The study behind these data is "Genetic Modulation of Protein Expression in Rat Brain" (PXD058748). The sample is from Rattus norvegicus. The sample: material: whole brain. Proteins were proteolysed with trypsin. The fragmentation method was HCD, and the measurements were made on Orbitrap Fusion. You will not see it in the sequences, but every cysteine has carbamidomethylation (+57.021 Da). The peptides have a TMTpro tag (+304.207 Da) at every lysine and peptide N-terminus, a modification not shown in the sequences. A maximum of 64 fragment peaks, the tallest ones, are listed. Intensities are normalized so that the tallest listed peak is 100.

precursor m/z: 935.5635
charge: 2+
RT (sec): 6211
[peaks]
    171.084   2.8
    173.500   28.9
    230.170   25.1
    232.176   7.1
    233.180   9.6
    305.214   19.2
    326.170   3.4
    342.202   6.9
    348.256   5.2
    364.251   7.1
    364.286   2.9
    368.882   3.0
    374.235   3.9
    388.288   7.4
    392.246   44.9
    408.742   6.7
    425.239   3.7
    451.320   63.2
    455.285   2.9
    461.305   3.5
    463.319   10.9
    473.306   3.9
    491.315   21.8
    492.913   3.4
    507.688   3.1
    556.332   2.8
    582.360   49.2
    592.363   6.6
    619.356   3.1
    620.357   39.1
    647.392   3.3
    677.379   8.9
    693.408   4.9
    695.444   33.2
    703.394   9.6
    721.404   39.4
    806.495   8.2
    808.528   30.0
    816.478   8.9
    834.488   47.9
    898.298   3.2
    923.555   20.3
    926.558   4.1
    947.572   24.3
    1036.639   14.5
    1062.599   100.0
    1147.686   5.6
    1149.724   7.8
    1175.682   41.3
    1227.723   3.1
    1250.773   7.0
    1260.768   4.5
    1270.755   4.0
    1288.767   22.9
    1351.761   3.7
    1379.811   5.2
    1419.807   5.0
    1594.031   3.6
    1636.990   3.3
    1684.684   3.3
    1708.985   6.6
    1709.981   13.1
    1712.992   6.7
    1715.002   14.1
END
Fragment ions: {"451.320": "y1", "582.360": "y2", "695.444": "y3", "808.528": "y4", "923.555": "y5", "1036.639": "y6", "1149.724": "y7", "1250.773": "y8", "1379.811": "y9", "392.246": "b1", "491.315": "b2", "620.357": "b3", "721.404": "b4", "834.488": "b5", "947.572": "b6", "1062.599": "b7", "1175.682": "b8", "1288.767": "b9", "1419.807": "b10", "473.306": "b2-18", "703.394": "b4-18", "816.478": "b5-18", "1270.755": "b9-18", "364.251": "a1", "463.319": "a2", "592.363": "a3", "693.408": "a4", "806.495": "a5", "1147.686": "a8", "1260.768": "a9", "926.558": "prec-18^2", "342.202": "int LLD", "455.285": "int LLDL", "305.214": "whole tag"}
Peptide matches:
  SVETLLDLIMK - very high, 99%
Calculated monoisotopic mass: 1869.1142 Da
Mass error: -0.9 ppm
Share of listed intensity explained: 78%
Cleavages seen: 10 of 10
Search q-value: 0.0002
Source protein: Ras-related protein Rab-27B (Rab27b, Q99P74)
Precursor neutral mass: 1869.112 Da